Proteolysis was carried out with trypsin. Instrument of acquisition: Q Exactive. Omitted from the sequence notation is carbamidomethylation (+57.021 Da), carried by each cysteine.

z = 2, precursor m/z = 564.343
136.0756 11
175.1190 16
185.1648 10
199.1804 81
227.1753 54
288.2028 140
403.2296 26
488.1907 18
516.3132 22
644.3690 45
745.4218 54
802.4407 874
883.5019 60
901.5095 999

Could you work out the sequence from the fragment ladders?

Precursor m/z 564.343, charge 2+, neutral mass 1126.671 Da.

The y series goes from the C-terminus, and its starting value is water plus a proton (19.018):
y1 175.1190: +156.1012 = R
y2 288.2028: +113.0838 = L/I
y3 403.2296: +115.0268 = D
y4 516.3132: +113.0836 = L/I
y5 644.3690: +128.0558 = Q
y6 745.4218: +101.0528 = T
y7 802.4407: +57.0189 = G
y8 901.5095: +99.0688 = V
Gap from the last y ion to MH+: 226.17 = tentatively L/I + L/I

That gives [226.17 Da]VGTQLDLR; these steps do not settle the rest. Leu and Ile weigh the same, so both are written L.

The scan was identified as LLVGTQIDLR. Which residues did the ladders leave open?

LL weighs 226.168, for the gap of 226.17.
Total: 1126.671 Da calculated, 1126.671 Da from the precursor.

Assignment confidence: confident, 99%
Fragment assignments: 175.1190 = y1, 288.2028 = y2, 403.2296 = y3, 516.3132 = y4, 644.3690 = y5, 745.4218 = y6, 802.4407 = y7, 901.5095 = y8, 227.1753 = b2, 883.5019 = y8-H2O, 199.1804 = a2